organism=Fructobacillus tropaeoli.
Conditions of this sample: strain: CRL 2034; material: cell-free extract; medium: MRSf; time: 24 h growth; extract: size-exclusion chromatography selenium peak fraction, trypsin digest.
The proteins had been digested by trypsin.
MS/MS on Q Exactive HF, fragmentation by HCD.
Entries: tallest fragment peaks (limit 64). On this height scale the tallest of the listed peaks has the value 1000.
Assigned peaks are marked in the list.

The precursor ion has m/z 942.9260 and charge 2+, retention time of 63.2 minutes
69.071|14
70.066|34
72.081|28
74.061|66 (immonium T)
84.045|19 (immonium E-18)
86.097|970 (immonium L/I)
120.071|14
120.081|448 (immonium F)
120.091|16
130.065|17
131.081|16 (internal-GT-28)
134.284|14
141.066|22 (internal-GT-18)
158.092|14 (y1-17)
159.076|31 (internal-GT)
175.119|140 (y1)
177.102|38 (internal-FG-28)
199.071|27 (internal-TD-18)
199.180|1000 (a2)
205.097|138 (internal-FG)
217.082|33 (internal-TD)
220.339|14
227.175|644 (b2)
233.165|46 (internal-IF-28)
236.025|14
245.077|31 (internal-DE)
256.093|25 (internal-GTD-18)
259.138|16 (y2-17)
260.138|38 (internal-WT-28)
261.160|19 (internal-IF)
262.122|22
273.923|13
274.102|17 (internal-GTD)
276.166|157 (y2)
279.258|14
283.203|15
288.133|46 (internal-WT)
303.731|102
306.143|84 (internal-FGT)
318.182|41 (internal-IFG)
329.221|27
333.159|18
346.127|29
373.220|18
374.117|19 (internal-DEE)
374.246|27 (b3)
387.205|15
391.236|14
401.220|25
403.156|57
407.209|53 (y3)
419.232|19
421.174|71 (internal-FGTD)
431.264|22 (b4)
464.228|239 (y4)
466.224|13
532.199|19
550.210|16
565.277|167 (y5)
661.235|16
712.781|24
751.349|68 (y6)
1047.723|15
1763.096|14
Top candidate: LIFGTDEENDWTGMTR
Confidence: 0.99
Also possible: none found
PTMs: none
Formula: C81H121N21O29S
Matched intensity: 88%
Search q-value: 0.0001
From protein: Acetylornithine deacetylase/Succinyl-diaminopimelate desuccinylase or related deacylase (ArgE) (FTRO_0013150, A0A3F3H6M6)
Residues: 147-162
Neutral mass: 1883.837 Da